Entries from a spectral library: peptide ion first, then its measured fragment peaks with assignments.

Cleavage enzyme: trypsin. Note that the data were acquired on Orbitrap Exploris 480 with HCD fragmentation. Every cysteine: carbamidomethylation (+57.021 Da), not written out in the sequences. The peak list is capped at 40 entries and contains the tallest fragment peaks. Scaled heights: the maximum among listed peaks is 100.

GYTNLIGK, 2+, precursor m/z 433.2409
100.0757	5;
110.0708	9;
120.0807	12;
129.1020	32 [y(1)-H2O];
130.0859	14 [y(1)-NH3];
136.0754	92 [Y immonium];
145.0968	10;
147.1126	21 [y(1)];
157.1332	10;
173.0917	8;
175.1198	8;
183.1490	10;
185.1281	6;
186.1226	8 [y(2)-H2O];
187.1073	5 [y(2)-NH3];
193.0967	100 [a(2)];
204.1339	39 [y(2)];
211.1429	5;
216.0970	15 [TN internal];
221.0921	15 [b(2)];
228.1341	5 [NL internal];
249.1602	5;
288.2027	6;
317.2177	19 [y(3)];
329.1813	28 [TNL internal];
395.7265	5 [y(7)-H2O^2];
424.2375	12 [parent-H2O^2];
430.3011	9 [y(4)];
544.3443	13 [y(5)];
579.3480	6;
590.3096	5;
645.3924	54 [y(6)];
654.3204	16;
655.3669	6;
680.3611	7;
694.3748	20;
751.3867	12;
765.3820	5;
767.4052	6;
795.4250	7
Match probability: 0.99

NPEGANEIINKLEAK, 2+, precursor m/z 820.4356
129.1021	28 [y(1)-H2O];
147.1125	28 [y(1)];
184.1082	13 [a(2)];
195.0757	12 [b(2)-NH3];
212.1027	41 [b(2)];
216.0980	16;
218.1496	43 [y(2)];
323.1347	12 [b(3)-H2O];
324.1191	19 [b(3)-NH3];
329.1817	14 [y(3)-H2O];
341.1447	28 [b(3)];
347.1930	19 [y(3)];
381.1394	12 [b(4)-NH3];
452.1779	11 [b(5)-NH3];
460.2761	16 [y(4)];
469.2025	17 [b(5)];
649.3580	16;
702.4144	28 [y(6)];
712.2780	13;
714.8858	30 [y(13)^2];
727.8583	12;
754.8989	11 [y(14)-NH3^2];
763.4147	100 [y(14)^2];
802.9164	11;
803.4111	23;
811.4288	39 [parent-H2O^2];
811.9229	90 [parent-NH3^2];
815.5038	29 [y(7)];
825.3627	12 [b(8)];
928.5848	24 [y(8)];
960.4774	17;
1057.6299	17 [y(9)];
1091.5145	22;
1171.6660	36 [y(10)];
1242.7063	17 [y(11)];
1254.5776	13;
1299.7266	69 [y(12)];
1341.6118	21;
1422.7316	13 [b(13)];
1428.7798	16 [y(13)]
Match probability: 0.99